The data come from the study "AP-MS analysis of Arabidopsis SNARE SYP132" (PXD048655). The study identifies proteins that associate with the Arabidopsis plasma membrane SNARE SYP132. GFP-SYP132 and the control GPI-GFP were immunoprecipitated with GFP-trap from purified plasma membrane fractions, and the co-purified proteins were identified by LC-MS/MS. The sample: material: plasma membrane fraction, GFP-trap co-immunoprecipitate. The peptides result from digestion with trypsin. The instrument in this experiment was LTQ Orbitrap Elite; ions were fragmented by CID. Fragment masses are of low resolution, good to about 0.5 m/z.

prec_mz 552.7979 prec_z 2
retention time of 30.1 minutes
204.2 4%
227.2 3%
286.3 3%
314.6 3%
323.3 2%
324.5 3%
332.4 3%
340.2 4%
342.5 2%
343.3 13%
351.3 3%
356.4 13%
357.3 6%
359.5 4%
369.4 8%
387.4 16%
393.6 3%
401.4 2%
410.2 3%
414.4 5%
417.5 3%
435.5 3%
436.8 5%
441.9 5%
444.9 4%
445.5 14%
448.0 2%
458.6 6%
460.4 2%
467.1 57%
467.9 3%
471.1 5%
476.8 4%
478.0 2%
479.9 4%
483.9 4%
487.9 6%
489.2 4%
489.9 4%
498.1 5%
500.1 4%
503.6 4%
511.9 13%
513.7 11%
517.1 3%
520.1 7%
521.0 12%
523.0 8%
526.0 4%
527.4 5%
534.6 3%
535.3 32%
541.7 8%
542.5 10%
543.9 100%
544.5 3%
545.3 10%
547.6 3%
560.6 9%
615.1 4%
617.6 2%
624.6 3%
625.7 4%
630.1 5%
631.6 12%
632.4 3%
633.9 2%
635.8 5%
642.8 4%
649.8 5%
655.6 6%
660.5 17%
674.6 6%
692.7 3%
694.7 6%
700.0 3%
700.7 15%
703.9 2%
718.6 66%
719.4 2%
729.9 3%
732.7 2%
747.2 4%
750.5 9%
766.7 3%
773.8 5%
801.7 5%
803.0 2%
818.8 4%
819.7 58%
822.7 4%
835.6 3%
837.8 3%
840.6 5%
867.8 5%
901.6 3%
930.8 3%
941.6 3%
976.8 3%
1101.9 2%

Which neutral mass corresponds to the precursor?
The expression (m/z − 1.00728) × 2 evaluates to 1103.581 Da.

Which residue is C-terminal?
Lysine (K).

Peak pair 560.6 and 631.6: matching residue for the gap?
The gap comes to 71.0. The residue that fits is alanine (A), residue mass 71.0.

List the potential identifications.
GDLTSADLKGK - 0.99

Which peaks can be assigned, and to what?
332.4 (y3) | 445.5 (y4) | 560.6 (y5) | 631.6 (y6) | 718.6 (y7) | 819.7 (y8) | 467.1 (y9 2+) | 286.3 (b3) | 387.4 (b4) | 545.3 (b6) | 660.5 (b7) | 901.6 (b9) | 542.5 (y5-H2O) | 700.7 (y7-H2O) | 801.7 (y8-H2O) | 369.4 (b4-H2O) | 941.6 (b10-NH3) | 359.5 (a4) | 543.9 (parent-H2O 2+) | 632.4 (y6 iso1)

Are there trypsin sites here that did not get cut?
After K9; 1 in total.

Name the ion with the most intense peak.
The peak at m/z 543.9 is assigned to parent-H2O 2+, which represents the whole peptide after loss of water.